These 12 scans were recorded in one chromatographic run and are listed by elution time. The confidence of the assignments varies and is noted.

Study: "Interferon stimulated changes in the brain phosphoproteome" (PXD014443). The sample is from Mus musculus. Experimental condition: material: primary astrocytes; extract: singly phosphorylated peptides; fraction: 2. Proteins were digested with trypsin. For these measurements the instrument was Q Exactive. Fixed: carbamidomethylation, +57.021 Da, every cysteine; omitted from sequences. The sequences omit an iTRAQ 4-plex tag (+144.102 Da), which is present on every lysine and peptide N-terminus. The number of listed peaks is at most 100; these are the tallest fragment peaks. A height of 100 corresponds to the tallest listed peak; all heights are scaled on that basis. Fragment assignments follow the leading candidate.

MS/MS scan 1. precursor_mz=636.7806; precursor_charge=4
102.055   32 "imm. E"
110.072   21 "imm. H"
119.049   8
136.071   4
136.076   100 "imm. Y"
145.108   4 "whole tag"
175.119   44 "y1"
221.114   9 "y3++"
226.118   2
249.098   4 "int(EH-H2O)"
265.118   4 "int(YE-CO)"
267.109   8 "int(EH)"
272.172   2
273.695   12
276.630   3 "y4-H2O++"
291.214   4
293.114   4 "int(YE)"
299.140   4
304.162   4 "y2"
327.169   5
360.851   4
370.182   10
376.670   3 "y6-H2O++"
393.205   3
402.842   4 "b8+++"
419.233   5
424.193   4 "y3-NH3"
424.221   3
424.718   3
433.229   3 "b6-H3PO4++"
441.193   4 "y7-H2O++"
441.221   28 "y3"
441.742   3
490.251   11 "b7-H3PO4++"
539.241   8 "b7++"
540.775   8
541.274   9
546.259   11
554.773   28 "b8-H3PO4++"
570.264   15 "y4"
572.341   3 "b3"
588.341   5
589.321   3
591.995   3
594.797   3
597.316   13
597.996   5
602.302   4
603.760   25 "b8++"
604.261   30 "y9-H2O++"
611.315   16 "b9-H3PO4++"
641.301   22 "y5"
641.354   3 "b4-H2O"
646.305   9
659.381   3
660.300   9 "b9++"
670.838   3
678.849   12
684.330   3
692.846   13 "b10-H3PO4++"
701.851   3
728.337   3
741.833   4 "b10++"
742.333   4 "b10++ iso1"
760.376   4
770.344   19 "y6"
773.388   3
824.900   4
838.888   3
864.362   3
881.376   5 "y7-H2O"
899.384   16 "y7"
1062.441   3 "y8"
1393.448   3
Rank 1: RRDSS[+79.9663]HNELYYEEAEHER [0.60] or RRDS[+79.9663]SHNELYYEEAEHER [0.40]
Species: Mus musculus
Observed mass: 2543.093 Da

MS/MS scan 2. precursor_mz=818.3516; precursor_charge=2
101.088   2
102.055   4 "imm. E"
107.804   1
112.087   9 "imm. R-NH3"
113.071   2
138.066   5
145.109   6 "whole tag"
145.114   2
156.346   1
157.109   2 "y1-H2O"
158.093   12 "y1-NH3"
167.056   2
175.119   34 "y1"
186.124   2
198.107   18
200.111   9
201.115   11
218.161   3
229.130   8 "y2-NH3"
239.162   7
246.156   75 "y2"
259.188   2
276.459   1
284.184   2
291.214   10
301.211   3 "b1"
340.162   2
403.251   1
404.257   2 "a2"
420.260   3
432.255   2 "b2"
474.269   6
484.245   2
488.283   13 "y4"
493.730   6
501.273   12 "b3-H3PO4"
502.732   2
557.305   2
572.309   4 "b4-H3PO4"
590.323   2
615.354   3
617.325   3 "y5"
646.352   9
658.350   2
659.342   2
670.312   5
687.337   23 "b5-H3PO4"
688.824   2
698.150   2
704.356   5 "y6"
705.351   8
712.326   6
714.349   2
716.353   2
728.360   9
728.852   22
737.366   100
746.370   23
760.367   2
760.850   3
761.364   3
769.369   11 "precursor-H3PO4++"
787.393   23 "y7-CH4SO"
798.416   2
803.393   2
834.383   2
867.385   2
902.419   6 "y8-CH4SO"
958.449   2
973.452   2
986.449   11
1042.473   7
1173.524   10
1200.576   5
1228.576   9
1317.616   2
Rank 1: RMS[+79.9663]ADM[+15.9949]SEIEAR [0.95]
PTMs: phosphorylation on S3 and oxidation on M6
Bond coverage: 7 of 11
Species: Mus musculus
Observed mass: 1634.689 Da

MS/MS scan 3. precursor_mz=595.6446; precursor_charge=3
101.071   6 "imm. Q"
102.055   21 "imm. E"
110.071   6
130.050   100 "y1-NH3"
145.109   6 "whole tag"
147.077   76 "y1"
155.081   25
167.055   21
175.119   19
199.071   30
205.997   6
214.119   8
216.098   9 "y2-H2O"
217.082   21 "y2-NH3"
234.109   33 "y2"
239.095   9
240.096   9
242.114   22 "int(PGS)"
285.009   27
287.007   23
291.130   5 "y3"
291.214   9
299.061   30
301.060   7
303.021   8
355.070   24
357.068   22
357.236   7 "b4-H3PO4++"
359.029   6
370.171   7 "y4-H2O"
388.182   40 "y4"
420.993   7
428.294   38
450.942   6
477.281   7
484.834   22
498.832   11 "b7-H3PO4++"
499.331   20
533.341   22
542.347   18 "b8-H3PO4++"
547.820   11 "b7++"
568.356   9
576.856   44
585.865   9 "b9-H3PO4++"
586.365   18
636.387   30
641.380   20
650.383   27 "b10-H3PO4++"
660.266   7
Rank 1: ARKS[+79.9663]GILSSEPGSQ [0.98]
PTMs: phosphorylation on S4
Bond coverage: 5 of 13
Species: Mus musculus
Observed mass: 1783.912 Da

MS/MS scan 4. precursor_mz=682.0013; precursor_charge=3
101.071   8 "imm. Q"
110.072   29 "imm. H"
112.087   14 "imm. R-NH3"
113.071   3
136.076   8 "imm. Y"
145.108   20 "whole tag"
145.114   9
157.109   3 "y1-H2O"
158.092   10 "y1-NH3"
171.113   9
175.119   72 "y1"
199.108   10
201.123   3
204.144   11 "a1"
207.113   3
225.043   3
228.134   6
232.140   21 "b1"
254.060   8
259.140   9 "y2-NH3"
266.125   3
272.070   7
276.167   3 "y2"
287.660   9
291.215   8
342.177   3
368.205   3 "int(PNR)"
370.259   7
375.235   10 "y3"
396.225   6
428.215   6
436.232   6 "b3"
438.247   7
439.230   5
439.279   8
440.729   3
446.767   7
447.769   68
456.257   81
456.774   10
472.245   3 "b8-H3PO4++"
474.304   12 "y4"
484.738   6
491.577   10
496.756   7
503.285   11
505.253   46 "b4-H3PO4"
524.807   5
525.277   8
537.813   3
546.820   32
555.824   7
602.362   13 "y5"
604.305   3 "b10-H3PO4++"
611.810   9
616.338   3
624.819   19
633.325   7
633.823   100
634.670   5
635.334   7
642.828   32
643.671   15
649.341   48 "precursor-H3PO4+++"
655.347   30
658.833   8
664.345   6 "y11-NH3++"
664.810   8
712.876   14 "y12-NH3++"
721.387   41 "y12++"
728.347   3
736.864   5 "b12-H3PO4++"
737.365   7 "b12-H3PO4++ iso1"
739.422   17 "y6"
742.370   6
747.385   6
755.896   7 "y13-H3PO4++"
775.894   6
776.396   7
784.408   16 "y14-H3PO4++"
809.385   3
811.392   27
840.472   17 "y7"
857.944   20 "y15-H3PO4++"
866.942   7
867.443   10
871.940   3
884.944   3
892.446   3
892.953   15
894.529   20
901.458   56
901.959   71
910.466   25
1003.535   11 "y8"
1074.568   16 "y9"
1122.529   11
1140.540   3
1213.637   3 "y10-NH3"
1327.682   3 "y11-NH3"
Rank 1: SFGS[+79.9663]PNRAYTHQVVTR [0.99]
PTMs: phosphorylation on S4
Bond coverage: 12 of 15
Species: Mus musculus
Observed mass: 2042.982 Da

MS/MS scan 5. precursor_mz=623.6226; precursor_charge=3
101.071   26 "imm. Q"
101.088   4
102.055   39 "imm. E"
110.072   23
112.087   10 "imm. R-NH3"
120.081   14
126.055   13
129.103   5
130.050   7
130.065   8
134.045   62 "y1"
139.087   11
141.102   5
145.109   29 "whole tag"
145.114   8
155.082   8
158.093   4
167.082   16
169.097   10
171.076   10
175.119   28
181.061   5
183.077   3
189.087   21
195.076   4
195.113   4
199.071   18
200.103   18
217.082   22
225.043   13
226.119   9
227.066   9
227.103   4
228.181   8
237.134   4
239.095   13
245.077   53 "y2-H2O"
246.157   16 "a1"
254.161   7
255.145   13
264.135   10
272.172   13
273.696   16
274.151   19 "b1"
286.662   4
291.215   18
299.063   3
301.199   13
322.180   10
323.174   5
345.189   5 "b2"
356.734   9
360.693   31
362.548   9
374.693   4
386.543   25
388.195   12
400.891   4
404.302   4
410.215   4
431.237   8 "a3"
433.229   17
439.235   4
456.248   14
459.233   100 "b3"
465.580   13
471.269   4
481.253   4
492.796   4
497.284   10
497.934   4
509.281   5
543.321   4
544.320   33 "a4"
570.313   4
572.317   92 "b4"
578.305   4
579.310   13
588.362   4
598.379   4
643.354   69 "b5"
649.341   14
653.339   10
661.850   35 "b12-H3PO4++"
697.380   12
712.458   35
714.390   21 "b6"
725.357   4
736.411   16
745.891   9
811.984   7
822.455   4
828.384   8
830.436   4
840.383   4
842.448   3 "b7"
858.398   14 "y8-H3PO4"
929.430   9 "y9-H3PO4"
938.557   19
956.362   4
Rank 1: EANLAAQAPRSS[+79.9663]VSED [0.60] or EANLAAQAPRS[+79.9663]SVSED [0.40]
Species: Mus musculus
Observed mass: 1867.846 Da

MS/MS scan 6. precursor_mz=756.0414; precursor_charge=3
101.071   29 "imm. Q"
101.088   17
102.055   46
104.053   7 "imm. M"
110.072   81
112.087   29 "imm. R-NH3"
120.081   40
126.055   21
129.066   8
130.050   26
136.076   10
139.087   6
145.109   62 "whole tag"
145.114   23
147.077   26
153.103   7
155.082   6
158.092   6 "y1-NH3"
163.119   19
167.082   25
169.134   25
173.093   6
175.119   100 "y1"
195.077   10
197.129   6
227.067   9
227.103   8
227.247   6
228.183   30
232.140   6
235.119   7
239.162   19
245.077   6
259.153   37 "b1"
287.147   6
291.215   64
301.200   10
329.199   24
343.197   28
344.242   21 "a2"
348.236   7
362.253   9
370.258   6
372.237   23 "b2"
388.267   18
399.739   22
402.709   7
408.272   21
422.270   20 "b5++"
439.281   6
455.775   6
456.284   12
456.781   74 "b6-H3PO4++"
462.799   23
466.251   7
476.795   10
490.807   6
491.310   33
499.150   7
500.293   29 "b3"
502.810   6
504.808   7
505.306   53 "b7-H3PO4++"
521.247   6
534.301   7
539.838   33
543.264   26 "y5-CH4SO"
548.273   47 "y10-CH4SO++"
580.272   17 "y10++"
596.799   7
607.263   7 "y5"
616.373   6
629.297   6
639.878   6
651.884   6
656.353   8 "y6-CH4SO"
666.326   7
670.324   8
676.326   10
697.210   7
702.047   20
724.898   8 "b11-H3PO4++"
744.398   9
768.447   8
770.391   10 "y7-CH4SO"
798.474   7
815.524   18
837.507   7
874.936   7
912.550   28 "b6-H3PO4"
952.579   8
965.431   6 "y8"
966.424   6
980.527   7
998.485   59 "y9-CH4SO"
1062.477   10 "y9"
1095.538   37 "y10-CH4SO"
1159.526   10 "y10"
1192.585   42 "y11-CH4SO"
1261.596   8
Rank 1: NIQAKS[+79.9663]PPPMNLGM[+15.9949]NNR [0.98]
PTMs: phosphorylation on S6 and oxidation on M14
Bond coverage: 9 of 16
Species: Mus musculus
Observed mass: 2265.102 Da

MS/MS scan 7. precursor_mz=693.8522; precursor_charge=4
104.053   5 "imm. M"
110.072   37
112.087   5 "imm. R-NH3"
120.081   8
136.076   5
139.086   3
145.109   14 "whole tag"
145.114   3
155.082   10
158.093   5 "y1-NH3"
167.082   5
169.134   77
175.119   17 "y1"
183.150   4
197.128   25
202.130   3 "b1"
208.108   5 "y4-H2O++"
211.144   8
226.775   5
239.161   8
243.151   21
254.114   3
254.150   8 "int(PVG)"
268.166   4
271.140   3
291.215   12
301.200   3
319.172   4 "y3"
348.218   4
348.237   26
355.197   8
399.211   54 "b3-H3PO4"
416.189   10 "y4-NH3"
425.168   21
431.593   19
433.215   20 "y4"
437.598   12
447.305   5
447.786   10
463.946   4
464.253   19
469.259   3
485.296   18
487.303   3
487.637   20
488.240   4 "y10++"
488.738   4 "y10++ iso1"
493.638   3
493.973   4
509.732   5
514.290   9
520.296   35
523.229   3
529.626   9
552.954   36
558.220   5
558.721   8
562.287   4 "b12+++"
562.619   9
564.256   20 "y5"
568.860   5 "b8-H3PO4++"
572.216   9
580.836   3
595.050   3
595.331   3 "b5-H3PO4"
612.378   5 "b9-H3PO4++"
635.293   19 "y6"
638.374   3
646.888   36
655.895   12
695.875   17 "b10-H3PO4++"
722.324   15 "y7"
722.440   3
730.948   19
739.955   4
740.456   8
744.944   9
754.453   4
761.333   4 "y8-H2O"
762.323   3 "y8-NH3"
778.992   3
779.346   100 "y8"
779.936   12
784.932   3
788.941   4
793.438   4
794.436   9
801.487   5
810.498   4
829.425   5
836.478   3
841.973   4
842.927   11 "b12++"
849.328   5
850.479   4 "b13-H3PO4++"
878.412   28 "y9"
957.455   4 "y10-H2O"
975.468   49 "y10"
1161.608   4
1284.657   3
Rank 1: GQS[+79.9663]PVKIRSS[+79.9663]PVLPVGSAMNGSR [0.95]
PTMs: phosphorylation on S3 and phosphorylation on S10
Bond coverage: 11 of 22
Species: Mus musculus
Observed mass: 2771.380 Da

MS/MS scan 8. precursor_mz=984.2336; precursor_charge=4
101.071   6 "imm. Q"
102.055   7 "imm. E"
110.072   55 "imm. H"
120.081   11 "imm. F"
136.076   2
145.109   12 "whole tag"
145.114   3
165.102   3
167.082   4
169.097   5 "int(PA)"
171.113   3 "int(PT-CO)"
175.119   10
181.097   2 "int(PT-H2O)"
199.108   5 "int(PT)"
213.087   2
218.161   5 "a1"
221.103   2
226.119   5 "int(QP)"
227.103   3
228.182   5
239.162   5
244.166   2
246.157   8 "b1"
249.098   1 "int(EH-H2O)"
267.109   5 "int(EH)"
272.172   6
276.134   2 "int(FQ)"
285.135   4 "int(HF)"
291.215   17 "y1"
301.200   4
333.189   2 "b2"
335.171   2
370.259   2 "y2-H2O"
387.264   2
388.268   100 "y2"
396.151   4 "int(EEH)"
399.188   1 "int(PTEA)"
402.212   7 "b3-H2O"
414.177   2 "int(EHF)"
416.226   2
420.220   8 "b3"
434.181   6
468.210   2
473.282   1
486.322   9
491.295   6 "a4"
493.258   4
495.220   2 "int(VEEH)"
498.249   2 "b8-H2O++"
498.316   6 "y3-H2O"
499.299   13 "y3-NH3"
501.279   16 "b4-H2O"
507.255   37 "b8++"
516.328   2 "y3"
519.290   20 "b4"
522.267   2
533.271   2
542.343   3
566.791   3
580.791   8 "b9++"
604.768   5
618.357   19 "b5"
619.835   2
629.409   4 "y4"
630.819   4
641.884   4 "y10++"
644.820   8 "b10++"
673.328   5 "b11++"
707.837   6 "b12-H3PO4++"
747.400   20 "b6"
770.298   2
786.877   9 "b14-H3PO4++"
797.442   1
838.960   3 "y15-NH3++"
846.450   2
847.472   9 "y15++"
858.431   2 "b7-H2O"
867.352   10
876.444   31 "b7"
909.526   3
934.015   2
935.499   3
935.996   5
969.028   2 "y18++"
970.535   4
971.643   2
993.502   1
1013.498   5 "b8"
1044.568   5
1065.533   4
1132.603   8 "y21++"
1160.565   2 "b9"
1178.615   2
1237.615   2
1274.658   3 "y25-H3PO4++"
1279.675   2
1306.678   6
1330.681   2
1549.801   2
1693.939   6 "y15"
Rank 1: TSSVVEEHFQGS[+79.9663]ASPTEAATPAAGDRSPALEIQPK [0.60] or TSSVVEEHFQGSAS[+79.9663]PTEAATPAAGDRSPALEIQPK [0.40]
Species: Mus musculus
Observed mass: 3932.905 Da

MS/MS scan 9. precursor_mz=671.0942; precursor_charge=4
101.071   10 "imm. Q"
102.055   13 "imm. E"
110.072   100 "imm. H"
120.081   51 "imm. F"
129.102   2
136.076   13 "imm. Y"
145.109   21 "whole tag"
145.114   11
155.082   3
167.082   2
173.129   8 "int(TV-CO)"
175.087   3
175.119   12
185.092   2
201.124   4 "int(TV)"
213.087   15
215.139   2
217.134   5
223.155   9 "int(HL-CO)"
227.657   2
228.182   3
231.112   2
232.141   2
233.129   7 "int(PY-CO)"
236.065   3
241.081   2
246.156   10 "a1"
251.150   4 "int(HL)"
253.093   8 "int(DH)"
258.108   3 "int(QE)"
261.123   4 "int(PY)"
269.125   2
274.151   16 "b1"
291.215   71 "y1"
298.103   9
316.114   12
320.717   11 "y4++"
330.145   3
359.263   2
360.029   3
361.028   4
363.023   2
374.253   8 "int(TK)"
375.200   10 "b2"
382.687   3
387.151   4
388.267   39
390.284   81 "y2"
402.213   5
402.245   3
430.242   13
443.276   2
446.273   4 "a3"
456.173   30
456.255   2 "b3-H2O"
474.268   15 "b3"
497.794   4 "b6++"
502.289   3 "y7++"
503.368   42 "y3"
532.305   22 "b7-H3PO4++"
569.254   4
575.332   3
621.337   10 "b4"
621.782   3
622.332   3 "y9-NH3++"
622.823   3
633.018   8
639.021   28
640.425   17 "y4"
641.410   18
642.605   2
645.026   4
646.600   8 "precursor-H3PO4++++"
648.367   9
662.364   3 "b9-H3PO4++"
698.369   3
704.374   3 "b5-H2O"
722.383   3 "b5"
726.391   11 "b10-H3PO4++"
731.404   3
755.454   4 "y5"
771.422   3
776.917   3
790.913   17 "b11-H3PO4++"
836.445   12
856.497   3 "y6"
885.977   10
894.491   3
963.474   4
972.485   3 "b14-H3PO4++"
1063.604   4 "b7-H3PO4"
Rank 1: ETVFTKS[+79.9663]PYQEFTDHLVK [0.99]
PTMs: phosphorylation on S7
Bond coverage: 13 of 17
Species: Mus musculus
Observed mass: 2680.348 Da

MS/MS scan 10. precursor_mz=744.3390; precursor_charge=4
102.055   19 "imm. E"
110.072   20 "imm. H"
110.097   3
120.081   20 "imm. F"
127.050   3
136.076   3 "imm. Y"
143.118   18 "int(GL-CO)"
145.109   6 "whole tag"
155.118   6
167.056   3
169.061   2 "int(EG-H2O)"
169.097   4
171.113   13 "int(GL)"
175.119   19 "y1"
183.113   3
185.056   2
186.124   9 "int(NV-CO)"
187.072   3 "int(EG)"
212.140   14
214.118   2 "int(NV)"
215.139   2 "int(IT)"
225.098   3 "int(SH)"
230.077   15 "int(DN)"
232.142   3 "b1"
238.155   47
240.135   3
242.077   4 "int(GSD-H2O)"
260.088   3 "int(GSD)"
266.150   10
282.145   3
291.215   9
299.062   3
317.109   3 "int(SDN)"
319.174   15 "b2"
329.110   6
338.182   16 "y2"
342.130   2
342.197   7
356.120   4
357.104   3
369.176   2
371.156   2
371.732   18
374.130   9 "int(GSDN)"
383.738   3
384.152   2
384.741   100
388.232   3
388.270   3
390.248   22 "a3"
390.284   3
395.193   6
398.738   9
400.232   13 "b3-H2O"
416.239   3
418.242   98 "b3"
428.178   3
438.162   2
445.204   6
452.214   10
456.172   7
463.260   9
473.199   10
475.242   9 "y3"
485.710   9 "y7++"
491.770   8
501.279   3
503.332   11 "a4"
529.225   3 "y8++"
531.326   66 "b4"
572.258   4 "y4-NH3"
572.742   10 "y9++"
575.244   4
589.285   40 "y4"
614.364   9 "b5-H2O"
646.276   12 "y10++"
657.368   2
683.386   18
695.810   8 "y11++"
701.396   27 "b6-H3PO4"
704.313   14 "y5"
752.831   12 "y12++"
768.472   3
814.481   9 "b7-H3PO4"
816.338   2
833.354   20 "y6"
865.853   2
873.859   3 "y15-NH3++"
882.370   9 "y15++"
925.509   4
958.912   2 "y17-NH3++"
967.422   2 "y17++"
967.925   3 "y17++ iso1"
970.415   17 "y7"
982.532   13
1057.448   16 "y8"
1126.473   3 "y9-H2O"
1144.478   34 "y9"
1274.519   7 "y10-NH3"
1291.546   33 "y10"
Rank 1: SSVITS[+79.9663]LEGLGSDNVFSSHEDNHYR [0.70] or SSVIT[+79.9663]SLEGLGSDNVFSSHEDNHYR [0.30]
Species: Mus musculus
Observed mass: 2973.327 Da

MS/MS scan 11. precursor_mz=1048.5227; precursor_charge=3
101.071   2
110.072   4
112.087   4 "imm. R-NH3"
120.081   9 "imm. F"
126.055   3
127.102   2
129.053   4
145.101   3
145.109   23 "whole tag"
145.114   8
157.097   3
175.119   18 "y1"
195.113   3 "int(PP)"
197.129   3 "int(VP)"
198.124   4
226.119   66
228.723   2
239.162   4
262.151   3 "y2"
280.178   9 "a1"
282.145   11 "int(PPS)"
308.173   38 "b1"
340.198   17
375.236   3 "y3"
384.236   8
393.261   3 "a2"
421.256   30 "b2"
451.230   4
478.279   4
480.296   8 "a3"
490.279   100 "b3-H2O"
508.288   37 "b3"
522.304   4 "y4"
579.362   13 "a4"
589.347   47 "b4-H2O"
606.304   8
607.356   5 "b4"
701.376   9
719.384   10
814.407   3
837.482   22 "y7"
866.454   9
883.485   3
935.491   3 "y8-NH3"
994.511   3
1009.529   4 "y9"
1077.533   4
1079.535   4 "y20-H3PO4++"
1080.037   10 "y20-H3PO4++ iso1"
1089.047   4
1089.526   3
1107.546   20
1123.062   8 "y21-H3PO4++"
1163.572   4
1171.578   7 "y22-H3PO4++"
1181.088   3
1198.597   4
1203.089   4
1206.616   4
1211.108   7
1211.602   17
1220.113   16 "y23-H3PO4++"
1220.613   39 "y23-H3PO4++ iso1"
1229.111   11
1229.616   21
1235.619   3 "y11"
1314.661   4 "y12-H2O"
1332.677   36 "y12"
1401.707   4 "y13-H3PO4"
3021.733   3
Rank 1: YLSVPPSPSISESRS[+79.9663]PPEGDTTLFLSR [0.90]
PTMs: phosphorylation on S15
Bond coverage: 12 of 26
Species: Mus musculus
Observed mass: 3142.546 Da

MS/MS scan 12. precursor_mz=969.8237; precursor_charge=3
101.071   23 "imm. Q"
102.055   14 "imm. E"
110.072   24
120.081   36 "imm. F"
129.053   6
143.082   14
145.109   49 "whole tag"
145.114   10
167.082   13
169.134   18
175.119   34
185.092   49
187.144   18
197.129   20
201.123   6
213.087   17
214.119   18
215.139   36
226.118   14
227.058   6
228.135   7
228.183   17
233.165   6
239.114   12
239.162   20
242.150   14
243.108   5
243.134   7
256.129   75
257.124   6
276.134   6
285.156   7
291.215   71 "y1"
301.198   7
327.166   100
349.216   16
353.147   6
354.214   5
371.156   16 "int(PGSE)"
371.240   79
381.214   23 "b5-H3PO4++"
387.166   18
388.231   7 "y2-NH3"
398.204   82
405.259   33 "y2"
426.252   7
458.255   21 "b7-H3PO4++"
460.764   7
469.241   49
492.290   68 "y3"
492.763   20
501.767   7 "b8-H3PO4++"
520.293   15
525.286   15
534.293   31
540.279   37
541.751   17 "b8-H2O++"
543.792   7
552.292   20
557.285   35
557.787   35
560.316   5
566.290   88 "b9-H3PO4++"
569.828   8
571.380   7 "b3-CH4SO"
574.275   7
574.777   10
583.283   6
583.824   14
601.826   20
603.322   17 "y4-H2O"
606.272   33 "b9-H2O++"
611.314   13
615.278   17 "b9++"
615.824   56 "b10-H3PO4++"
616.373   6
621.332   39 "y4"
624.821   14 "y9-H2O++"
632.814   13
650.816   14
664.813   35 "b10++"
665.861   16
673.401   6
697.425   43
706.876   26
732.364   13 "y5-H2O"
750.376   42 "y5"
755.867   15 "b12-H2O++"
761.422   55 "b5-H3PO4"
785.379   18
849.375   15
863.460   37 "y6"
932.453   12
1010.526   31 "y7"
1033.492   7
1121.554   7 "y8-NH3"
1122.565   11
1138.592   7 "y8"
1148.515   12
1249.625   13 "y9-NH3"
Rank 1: M[+15.9949]KAGS[+79.9663]PGSEVVTLQQFLEESNK [0.99]
PTMs: oxidation on M1 and phosphorylation on S5
Bond coverage: 10 of 21
Species: Mus musculus
Observed mass: 2906.449 Da